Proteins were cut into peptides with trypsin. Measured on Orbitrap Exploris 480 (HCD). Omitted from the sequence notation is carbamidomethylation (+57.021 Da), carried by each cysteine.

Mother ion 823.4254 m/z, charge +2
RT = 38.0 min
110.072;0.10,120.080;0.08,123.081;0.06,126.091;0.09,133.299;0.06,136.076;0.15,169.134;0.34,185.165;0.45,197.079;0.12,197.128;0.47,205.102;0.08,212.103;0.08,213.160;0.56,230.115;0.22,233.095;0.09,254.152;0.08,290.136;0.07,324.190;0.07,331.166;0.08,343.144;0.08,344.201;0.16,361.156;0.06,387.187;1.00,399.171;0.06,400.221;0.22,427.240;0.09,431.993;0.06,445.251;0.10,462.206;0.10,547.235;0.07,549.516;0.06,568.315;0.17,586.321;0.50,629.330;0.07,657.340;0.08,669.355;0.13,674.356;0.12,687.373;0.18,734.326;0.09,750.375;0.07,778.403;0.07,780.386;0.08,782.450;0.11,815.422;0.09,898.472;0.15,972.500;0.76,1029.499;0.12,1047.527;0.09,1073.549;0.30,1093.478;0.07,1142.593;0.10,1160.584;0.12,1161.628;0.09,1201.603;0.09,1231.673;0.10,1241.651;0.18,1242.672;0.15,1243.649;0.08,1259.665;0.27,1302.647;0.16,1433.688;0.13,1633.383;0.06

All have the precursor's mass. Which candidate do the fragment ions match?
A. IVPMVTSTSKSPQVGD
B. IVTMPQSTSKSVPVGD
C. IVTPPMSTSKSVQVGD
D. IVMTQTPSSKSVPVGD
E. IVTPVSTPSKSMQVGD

D - IVMTQTPSSKSVPVGD.

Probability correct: 99%
Interpreted peaks: 290.136 y3, 387.187 y4, 972.500 y10, 1201.603 y12, 1302.647 y13, 1433.688 y14, 213.160 b2, 344.201 b3, 445.251 b4, 674.356 b6, 1073.549 b10, 1160.584 b11, 1259.665 b12, 427.240 b4-H2O, 1142.593 b11-H2O, 1241.651 b12-H2O, 185.165 a2, 1231.673 a12, 169.134 VP-CO internal, 197.128 VP internal, 205.102 MT-CO internal, 212.103 TQ-H2O internal, 230.115 TQ internal, 233.095 MT internal, 254.152 PVG internal, 343.144 MTQ-H2O internal, 361.156 MTQ internal, 400.221 PSSK internal, 586.321 PSSKSV internal